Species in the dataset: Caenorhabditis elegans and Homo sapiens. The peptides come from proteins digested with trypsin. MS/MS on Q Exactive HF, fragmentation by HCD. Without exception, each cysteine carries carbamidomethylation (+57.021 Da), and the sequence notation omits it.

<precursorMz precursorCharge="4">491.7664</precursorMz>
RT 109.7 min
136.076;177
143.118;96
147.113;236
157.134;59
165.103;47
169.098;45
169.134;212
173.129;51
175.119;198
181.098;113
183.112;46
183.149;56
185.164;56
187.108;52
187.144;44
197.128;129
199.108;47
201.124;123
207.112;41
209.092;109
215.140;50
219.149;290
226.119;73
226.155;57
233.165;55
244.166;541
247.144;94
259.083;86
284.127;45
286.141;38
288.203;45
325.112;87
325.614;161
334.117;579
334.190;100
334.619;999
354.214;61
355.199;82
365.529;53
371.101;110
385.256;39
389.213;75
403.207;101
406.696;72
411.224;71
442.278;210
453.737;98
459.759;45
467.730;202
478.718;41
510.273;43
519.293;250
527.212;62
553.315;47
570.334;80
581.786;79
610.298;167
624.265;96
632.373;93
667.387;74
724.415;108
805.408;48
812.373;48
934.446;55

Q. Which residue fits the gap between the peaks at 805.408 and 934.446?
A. Gap of 129.038 observed, consistent with residue mass 129.043 for glutamate (E).

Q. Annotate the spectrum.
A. y1 +K = 147.11, y2 +P = 244.17, y4 +FQ = 519.29, y5 +I = 632.37, b2 +FV = 247.14, b7 = 805.41, b7++ = 403.21, b8 +E = 934.45, b8++ = 467.73, b10++ +ID = 581.79, b11++ +G = 610.30, y2-H2O = 226.16, y3-H2O = 354.21, y3-NH3 = 355.20, a2 = 219.15, int(IDG) = 286.14

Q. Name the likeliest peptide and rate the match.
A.
#1 FVQHVGHEIDGLIFQPK | 99%

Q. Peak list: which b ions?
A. b2, b7, b8, b10 and b11.

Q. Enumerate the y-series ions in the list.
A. y1, y2, y4 and y5.